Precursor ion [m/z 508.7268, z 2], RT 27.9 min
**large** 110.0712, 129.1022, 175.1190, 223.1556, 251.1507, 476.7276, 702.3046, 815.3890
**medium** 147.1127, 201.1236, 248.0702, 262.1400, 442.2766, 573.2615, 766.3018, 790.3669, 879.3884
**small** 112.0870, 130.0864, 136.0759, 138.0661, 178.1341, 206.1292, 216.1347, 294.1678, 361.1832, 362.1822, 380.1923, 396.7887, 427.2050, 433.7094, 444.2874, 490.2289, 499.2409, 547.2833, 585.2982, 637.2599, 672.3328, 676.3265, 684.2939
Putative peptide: HIEM(+15.99)EADR [almost certain]
Modified residues: oxidation on M4 | Error: -0.2 ppm | Precursor neutral mass: 1015.439 Da
Peaks accounted for: y1 = 175.1190 | y3 = 361.1832 | y4 = 490.2289 | y5 = 637.2599 | y6 = 766.3018 | y7 = 879.3884 | b2 = 251.1507 | b3 = 380.1923 | y5-CH4SO = 573.2615 | y6-CH4SO = 702.3046 | y7-CH4SO = 815.3890 | b3-H2O = 362.1822 | a2 = 223.1556 | precursor-CH4SO++ = 476.7276 | immonium H = 110.0712 | immonium R-NH3 = 112.0870

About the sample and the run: The peptides come from proteins digested with trypsin. Note that the data were acquired on Orbitrap Exploris 480 with HCD fragmentation.